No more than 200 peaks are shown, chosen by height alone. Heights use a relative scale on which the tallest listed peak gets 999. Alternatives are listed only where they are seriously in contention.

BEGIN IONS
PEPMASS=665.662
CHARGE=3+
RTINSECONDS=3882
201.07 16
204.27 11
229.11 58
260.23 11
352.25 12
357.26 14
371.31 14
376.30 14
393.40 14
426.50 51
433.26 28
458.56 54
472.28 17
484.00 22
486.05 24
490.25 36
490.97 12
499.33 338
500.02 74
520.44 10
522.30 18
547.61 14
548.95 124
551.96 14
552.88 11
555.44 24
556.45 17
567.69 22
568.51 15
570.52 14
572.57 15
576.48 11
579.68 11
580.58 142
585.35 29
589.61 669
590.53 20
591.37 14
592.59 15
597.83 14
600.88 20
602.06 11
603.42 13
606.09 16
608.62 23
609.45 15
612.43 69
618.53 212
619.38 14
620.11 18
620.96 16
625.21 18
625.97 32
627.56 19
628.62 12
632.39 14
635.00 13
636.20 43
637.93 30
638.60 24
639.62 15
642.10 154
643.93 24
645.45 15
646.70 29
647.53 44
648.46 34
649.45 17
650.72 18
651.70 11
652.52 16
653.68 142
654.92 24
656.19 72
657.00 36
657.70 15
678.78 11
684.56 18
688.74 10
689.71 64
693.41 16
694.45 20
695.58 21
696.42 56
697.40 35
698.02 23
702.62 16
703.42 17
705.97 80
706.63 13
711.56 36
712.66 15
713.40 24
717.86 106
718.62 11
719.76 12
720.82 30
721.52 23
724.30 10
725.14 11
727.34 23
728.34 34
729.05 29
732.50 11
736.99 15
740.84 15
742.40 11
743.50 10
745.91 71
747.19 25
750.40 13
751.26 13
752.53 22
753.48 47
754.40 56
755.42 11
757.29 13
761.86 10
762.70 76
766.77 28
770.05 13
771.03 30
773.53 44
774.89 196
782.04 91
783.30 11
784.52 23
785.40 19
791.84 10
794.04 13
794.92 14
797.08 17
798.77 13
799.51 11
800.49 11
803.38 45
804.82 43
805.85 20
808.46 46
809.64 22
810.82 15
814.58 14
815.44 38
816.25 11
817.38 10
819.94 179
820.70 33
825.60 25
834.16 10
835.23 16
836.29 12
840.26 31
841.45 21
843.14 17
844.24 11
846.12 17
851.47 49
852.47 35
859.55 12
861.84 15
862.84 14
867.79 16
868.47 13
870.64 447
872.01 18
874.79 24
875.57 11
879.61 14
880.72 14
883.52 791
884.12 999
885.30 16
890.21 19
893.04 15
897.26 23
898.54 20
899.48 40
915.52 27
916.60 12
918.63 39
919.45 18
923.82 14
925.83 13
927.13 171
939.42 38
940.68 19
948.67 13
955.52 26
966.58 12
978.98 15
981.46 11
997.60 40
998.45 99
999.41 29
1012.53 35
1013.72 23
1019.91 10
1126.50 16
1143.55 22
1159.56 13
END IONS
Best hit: AAITDIQWVPDHMEVNR, probability 99%
Formula: C87H135N25O27S; Calculated mass: 1993.9680 Da; Cleavages seen: 7 of 16; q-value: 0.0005; Neutral mass: 1993.964 Da; Residues whose order the peaks leave open: D5-I6, P10-R17
Matched peaks:
| m/z | ion |
|---|---|
| 870.64 | y14^2+ |
| 499.33 | y8^2+ |
| 618.53 | y15^3+ |
| 819.94 | y13^2+ |
| 927.13 | y15^2+ |
| 642.10 | y10^2+ or y16^3+ |
| 580.58 | y14^3+ |
| 548.95 | y9^2+ |
| 998.45 | b9 |
| 705.97 | y11^2+ |
| 899.48 | b8 |
| 997.60 | y8 |
| 585.35 | b6 |
| 999.41 | b9 iso1 |
| 713.40 | b7 |

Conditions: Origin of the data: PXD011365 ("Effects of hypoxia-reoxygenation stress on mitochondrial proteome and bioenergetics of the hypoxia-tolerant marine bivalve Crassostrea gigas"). Sample source (organism): Magallana gigas. Conditions of this sample: material: gill mitochondria. Protease: trypsin. Fragmented using CID. Expect fragment mass errors of up to 0.5 m/z.